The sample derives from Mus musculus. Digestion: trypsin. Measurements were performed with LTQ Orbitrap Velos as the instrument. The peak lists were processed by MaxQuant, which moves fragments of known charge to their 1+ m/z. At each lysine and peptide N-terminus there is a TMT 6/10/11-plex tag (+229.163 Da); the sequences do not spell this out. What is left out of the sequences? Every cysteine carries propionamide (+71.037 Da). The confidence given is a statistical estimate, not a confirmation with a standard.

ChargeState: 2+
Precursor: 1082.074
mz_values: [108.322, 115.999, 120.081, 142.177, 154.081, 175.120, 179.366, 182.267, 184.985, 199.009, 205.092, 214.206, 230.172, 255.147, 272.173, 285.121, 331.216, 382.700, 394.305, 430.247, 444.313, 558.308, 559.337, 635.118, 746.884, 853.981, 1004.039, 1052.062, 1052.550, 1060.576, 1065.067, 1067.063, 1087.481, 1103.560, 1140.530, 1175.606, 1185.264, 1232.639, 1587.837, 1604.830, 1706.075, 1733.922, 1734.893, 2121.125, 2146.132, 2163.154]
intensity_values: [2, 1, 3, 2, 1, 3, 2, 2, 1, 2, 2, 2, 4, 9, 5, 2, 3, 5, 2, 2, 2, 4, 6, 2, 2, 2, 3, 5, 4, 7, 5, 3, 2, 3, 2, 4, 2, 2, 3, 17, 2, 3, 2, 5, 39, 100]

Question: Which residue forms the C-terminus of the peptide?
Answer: R, that is, arginine.

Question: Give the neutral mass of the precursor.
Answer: The calculation (m/z − 1.00728) × 2 returns 2162.133 Da.

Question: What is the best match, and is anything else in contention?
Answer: TLDSWRDEFLIQASPR (confidence 0.99)

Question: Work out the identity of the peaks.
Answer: 120.08 immonium F | 175.12 y1 | 230.17 whole tag | 255.15 y2-NH3 | 272.17 y2 | 331.22 b1 | 430.25 y4 | 558.31 y5 | 559.34 b3 | 746.88 b10^2 | 1060.58 y9 | 1103.56 b7 | 1175.61 y10 | 1232.64 b8 | 1587.84 b11-H2O | 1604.83 y13 | 1733.92 b12 | 2163.15 p

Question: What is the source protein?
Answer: Ras-related protein Rab-7a (Rab7a, P51150), residues 98 to 113.

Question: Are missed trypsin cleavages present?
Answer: The enzyme failed to cut after R6, giving a count of 1.

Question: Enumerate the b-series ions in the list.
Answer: b1, b3, b7, b8, b10 and b12.

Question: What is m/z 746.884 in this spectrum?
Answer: The peak at m/z 746.884 comes from b10^2, that is, the first 10 residues (TLDSWRDEFL), charge 2+.